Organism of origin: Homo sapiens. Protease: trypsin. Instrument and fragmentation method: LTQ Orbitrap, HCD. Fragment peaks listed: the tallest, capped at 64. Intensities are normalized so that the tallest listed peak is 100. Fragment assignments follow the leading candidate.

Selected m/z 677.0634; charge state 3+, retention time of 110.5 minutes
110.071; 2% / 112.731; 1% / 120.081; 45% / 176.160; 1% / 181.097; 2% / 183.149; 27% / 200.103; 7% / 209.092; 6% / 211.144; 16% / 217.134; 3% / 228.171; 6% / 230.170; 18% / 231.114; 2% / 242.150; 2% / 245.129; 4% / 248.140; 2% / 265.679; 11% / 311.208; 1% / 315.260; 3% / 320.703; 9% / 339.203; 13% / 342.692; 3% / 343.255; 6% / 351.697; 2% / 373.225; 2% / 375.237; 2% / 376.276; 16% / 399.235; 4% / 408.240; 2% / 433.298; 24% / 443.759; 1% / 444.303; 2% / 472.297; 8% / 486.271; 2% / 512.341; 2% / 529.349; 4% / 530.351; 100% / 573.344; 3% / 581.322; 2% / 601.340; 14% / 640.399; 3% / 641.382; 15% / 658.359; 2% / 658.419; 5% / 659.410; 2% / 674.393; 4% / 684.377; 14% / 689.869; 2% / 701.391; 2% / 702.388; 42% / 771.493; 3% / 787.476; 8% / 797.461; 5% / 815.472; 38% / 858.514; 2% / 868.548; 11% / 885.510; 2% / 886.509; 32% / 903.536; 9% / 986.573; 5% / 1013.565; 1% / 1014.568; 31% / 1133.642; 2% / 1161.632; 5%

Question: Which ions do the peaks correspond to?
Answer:
- 530.351: y3
- 120.081: F immonium
- 702.388: b4
- 815.472: b5
- 886.509: b6
- 1014.568: b7
- 183.149: internal-PL-28
- 433.298: y2
- 230.170: intact tag
- 211.144: internal-PL
- 376.276: y1
- 641.382: y4-17
- 601.340: b3
- 684.377: b4-18
- 339.203: internal-PLQ
- 265.679: y3(2+)
- 868.548: y6
- 472.297: b2
- 787.476: a5
- 200.103: internal-AQ
- 343.255: b1
- 1161.632: b8
- 986.573: a7
- 797.461: b5-18
- 674.393: a4
- 245.129: internal-FP
- 640.399: y4-18
- 771.493: y5
- 217.134: internal-FP-28
- 315.260: a1
- 573.344: a3
- 1133.642: a8
- 858.514: a6
- 242.150: internal-LQ
- 486.271: internal-QFPL
- 512.341: y3-18
- 444.303: a2

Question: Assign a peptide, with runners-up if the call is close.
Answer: [TMT6plex]-LEETLAQFPLQPGK[TMT6plex] 99%

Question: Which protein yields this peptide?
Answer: Trafficking protein particle complex subunit 9 (TRAPPC9, Q96Q05), residues 771 to 784.